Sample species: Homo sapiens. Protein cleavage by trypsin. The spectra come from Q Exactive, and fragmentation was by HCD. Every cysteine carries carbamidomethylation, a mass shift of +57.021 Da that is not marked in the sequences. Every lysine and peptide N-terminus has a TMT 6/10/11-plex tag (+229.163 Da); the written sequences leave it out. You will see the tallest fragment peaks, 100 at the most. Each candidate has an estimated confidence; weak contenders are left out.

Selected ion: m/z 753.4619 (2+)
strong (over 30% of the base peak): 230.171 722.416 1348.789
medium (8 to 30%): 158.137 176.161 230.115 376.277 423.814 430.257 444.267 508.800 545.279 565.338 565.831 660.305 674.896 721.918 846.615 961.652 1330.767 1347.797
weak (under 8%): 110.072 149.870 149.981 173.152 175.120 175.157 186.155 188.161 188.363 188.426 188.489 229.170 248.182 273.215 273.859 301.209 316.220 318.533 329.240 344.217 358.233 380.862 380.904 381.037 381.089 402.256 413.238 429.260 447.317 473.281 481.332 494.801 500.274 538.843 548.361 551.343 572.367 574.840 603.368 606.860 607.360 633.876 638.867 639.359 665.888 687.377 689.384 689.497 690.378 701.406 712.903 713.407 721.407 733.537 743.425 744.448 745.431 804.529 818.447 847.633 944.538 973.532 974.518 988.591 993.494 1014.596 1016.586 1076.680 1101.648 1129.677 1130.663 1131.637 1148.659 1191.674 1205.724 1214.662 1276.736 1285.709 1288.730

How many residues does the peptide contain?
Peptide length = 7 residues.

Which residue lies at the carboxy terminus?
K = lysine.

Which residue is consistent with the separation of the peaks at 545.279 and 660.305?
Gap 115.026: aspartate (D), residue mass 115.027.

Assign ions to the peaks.
230.171 = cleaved tag; 273.215 = a1; 301.209 = b1; 376.277 = y1; 402.256 = a2; 430.257 = b2; 481.332 = y4(2+); 538.843 = y5(2+); 545.279 = b3; 565.831 = b6(2+); 603.368 = y6(2+); 660.305 = b4; 701.406 = internal DDLK; 733.537 = y2; 744.448 = precursor-H2O(2+); 846.615 = y3; 961.652 = y4; 1076.680 = y5; 1130.663 = b6; 1205.724 = y6

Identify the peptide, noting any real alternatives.
AEDDLKK - almost certain

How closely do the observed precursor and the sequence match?
m/z (calc) = 753.4607; error = +1.5 ppm.

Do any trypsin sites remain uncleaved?
1 missed, following K6.